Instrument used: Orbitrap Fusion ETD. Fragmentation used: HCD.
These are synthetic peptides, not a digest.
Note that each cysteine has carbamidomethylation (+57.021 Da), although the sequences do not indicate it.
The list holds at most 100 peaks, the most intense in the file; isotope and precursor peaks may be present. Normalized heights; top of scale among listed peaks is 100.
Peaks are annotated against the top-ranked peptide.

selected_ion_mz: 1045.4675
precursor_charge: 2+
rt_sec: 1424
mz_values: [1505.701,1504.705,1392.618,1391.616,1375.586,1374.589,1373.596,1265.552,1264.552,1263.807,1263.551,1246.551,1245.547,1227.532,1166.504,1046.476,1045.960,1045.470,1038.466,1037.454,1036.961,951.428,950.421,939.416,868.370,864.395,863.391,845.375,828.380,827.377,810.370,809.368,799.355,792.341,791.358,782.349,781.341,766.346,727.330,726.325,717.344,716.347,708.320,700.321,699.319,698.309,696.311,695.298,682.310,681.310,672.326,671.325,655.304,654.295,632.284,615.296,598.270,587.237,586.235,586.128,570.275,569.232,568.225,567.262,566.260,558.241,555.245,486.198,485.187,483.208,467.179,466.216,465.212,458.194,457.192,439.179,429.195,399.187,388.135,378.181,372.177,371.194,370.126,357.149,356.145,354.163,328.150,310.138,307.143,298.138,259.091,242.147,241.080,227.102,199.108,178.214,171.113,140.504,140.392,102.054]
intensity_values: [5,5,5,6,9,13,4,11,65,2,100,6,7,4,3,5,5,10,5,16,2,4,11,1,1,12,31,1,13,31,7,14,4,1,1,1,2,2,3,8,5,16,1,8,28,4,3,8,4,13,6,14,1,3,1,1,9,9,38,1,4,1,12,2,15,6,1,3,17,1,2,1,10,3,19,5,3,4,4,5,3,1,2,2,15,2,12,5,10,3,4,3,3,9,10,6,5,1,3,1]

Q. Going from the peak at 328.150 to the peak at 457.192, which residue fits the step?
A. Subtraction gives 129.042, which matches the residue mass of glutamate (E) (129.043).

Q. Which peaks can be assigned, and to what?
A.
* 307.143 = y2
* 378.181 = y3
* 465.212 = y4
* 566.260 = y5
* 695.298 = y6
* 766.346 = y7
* 863.391 = y8
* 950.421 = y9
* 1037.454 = y10
* 1166.504 = y11
* 1263.551 = y12
* 632.284 = y12++
* 1391.616 = y13
* 696.311 = y13++
* 1504.705 = y14
* 199.108 = b2
* 328.150 = b3
* 457.192 = b4
* 586.235 = b5
* 699.319 = b6
* 827.377 = b7
* 1227.532 = b11
* 845.375 = y8-H2O
* 1245.547 = y12-H2O
* 1373.596 = y13-H2O
* 1374.589 = y13-NH3
* 310.138 = b3-H2O
* 439.179 = b4-H2O
* 568.225 = b5-H2O
* 681.310 = b6-H2O
* 809.368 = b7-H2O
* 171.113 = a2
* 429.195 = a4
* 558.241 = a5
* 671.325 = a6
* 1036.961 = p-NH3++
* 1045.470 = p++
* 227.102 = int PE
* 241.080 = int EE-H2O
* 242.147 = int LQ
* 259.091 = int EE
* 298.138 = int PAE
* 354.163 = int EEL-H2O
* 356.145 = int PEE
* 370.126 = int EEE-H2O
* 371.194 = int ELQ
* 372.177 = int EEL
* 388.135 = int EEE
* 399.187 = int PAET
* 485.187 = int PEEE
* 598.270 = int PEEEL
* 726.325 = int PEEELQ
* 102.054 = immonium E
* 357.149 = int PEE isotope
* 458.194 = b4 isotope
* 466.216 = y4 isotope
* 486.198 = int PEEE isotope
* 567.262 = y5 isotope
* 569.232 = b5-H2O isotope
* 587.237 = b5 isotope
* 672.326 = a6 isotope
* 682.310 = b6-H2O isotope
* 700.321 = b6 isotope
* 727.330 = int PEEELQ isotope
* 810.370 = b7-H2O isotope
* 828.380 = b7 isotope
* 864.395 = y8 isotope
* 951.428 = y9 isotope
* 1038.466 = y10 isotope
* 1045.960 = p++ isotope
* 1046.476 = p++ 2nd isotope
* 1246.551 = y12-H2O isotope
* 1264.552 = y12 isotope
* 1265.552 = y12 2nd isotope
* 1375.586 = y13-NH3 isotope
* 1392.618 = y13 isotope
* 1505.701 = y14 isotope

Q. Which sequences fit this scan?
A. {"TPEEELQPESSPAETSACK": "99%"}

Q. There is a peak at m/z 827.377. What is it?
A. At m/z 827.377: b7, corresponding to the first 7 residues (TPEEELQ), charge 1+.

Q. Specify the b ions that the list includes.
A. b2, b3, b4, b5, b6, b7 and b11.

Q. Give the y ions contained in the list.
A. y2, y3, y4, y5, y6, y7, y8, y9, y10, y11, y12, y13 and y14.

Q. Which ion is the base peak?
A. At m/z 1263.551: y12, corresponding to the last 12 residues (PESSPAETSACK), charge 1+.